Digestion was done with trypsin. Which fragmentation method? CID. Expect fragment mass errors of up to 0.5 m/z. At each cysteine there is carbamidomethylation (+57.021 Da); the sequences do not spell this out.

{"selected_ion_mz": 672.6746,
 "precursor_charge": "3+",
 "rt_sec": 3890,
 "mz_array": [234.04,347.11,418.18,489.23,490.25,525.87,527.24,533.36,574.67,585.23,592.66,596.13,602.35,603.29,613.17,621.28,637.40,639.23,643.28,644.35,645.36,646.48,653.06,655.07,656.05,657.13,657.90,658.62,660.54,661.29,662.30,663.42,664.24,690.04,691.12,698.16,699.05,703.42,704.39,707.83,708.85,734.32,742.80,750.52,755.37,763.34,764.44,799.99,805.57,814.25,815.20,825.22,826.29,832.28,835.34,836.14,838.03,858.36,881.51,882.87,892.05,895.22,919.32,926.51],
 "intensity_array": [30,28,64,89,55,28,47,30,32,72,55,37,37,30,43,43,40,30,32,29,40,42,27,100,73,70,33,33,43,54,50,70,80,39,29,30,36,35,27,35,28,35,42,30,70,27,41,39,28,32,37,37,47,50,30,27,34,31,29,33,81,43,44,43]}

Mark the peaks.
234.04 (y2), 347.11 (y3), 418.18 (y4), 489.23 (y5), 602.35 (y6), 703.42 (y7), 832.28 (y8), 525.87 (y10²⁺), 653.06 (b7), 527.24 (b11²⁺), 592.66 (b12²⁺), 707.83 (b14²⁺), 764.44 (b15²⁺), 799.99 (b16²⁺), 892.05 (b18²⁺), 835.34 (b17²⁺ or b9-H2O)

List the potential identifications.
GNAGTHDLSLSMETLAALSK
Certainty: almost certain

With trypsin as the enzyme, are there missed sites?
No.